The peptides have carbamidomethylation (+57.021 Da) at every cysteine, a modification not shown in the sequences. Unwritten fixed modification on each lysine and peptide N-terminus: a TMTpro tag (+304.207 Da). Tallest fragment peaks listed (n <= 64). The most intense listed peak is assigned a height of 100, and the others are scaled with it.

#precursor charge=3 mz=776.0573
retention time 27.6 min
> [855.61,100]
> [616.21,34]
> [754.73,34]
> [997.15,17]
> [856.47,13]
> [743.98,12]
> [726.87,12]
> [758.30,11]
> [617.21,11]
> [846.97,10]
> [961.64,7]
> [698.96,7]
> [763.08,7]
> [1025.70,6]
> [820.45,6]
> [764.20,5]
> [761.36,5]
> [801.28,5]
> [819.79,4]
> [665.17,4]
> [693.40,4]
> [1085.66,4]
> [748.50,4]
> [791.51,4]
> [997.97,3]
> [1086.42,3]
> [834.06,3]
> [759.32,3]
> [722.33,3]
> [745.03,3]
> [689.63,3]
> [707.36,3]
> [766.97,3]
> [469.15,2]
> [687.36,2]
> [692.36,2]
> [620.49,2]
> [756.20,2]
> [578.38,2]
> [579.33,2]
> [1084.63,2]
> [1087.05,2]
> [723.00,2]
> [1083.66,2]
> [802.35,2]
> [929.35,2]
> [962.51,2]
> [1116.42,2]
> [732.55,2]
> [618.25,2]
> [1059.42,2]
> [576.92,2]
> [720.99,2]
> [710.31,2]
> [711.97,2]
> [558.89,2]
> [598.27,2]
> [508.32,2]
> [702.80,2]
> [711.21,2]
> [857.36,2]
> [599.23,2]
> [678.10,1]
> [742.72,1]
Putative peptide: TTTVLSESSGPSNTSHSSSR
Posterior probability: 0.90
Mods: only the fixed ones
Elemental formula: C87[13C]7H157N27[15N]2O39
Calculated mass: 2325.1369 Da
Explained intensity: 6%
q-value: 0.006
Taxon: Homo sapiens
Measured neutral mass: 2325.150 Da
Order not shown by the fragments: T1-V4, S6-S9, G10-S12, T14-R20
Peak identities:
761.36  y7
1116.42  y11
707.36  b4
820.45  b5 +L
726.87  b12 2+

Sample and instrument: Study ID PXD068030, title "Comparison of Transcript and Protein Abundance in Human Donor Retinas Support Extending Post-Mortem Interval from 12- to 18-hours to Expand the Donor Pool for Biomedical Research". This one is from Homo sapiens. Sample conditions: material: retina (macular punch inferior to fovea); mixed in multiplex: post-mortem interval 12 h and 18 h, 7 donors; fraction: high pH fraction 20% acetonitrile. enzyme=trypsin. Fragment spectra were generated by CID and measured on Orbitrap Eclipse. Fragments were measured at unit resolution, so match them within 0.5 m/z.